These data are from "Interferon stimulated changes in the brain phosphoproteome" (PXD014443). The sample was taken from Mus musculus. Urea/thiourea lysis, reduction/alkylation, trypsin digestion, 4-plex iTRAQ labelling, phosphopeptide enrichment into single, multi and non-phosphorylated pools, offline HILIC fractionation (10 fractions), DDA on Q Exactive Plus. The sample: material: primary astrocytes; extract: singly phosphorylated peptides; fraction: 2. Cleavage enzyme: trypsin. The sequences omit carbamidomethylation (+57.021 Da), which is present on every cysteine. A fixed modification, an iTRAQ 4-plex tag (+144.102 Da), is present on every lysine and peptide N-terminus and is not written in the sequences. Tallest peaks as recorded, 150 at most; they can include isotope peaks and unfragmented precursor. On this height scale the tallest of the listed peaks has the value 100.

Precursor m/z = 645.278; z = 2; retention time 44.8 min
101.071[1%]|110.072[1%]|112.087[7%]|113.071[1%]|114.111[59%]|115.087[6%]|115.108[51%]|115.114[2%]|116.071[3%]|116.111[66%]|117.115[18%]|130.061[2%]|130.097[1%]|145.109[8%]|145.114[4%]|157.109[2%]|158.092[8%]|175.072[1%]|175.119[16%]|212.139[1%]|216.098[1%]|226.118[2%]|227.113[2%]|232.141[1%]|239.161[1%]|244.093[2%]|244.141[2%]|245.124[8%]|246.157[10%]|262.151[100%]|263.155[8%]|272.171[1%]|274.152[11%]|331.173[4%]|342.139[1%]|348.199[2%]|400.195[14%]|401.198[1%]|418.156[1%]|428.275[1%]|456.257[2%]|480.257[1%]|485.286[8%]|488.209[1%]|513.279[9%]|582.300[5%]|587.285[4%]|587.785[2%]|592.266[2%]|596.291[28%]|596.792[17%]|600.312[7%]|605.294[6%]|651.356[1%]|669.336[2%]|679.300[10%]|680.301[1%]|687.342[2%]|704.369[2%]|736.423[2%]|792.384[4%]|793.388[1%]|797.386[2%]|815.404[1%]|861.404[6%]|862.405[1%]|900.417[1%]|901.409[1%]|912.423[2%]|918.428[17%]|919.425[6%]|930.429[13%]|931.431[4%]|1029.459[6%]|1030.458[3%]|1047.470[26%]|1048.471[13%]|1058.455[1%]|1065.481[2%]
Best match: EGS(ph)LSSQDSR
P(correct): 99%
Modified residues: phosphorylation on S3
Molecular formula: C44[13C]3H81N15[15N]O24P
Cleavages seen: 7 of 9
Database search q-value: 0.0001
Taxon: Mus musculus
Precursor neutral mass: 1288.541 Da
Order taken from the database: S6-D8
Interpreted peaks: 175.12 y1, 262.15 y2, 592.27 y5, 679.30 y6, 792.38 y7, 274.15 b1, 331.17 b2, 157.11 y1-H2O, 158.09 y1-NH3, 244.14 y2-H2O, 245.12 y2-NH3, 488.21 y4-NH3, 861.40 y8-H3PO4, 918.43 y9-H3PO4, 400.20 b3-H3PO4, 513.28 b4-H3PO4, 600.31 b5-H3PO4, 687.34 b6-H3PO4, 815.40 b7-H3PO4, 930.43 b8-H3PO4, 246.16 a1, 596.29 parent-H3PO4 2+, 175.07 internal-SS, 216.10 internal-SQ, 244.09 internal-QD, 418.16 internal-SSQD, 101.07 immonium Q, 112.09 immonium R-NH3, 145.11 intact tag, 114.11 reporter, 115.11 reporter, 115.11 reporter, 116.11 reporter, 117.12 reporter, 263.16 y2 isotope, 401.20 b3-H3PO4 isotope, 596.79 parent-H3PO4 2+ isotope, 680.30 y6 isotope, 793.39 y7 isotope, 862.41 y8-H3PO4 isotope, 919.43 y9-H3PO4 isotope, 931.43 b8-H3PO4 isotope